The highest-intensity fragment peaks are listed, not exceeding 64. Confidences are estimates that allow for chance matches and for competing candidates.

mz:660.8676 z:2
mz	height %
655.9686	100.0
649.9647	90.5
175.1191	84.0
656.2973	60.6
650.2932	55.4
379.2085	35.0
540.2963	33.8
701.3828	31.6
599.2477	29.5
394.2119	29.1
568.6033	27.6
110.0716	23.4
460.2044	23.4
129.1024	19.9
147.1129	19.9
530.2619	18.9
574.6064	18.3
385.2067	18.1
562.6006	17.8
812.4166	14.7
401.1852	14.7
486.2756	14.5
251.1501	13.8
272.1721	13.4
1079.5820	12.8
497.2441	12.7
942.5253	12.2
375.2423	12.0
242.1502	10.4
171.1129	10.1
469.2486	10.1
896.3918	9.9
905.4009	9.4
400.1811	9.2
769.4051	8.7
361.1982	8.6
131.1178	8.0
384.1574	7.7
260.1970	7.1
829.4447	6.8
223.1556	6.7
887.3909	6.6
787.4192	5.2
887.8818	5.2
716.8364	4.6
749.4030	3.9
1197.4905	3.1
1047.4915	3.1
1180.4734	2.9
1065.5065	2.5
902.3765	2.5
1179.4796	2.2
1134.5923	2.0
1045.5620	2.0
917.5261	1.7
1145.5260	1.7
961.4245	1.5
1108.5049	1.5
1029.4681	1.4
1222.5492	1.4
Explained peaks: 147.1129 y1 | 701.3828 y6 | 829.4447 y7 | 942.5253 y8 | 1079.5820 y9 | 540.2963 y9²⁺ | 242.1502 b2 | 379.2085 b3 | 917.5261 b8 | 129.1024 y1-H2O | 812.4166 y7-NH3 | 361.1982 b3-H2O | 110.0716 imm(H)
Assignment: IQHLQPTVQEK
Reliability: 0.99
Formula: C58H97N17O18; Error: +0.7 ppm; Matched intensity: 23%; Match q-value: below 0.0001; Source protein: 5'-3' exoribonuclease 1 (Xrn1, F8VQ87); Organism: Mus musculus; Observed mass: 1319.721 Da

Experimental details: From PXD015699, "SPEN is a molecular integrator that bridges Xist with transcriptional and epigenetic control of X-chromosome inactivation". Sample origin: Mus musculus. Digestion enzyme: trypsin. The peptide ions were fragmented by HCD; the mass spectrometer was Q Exactive HF-X.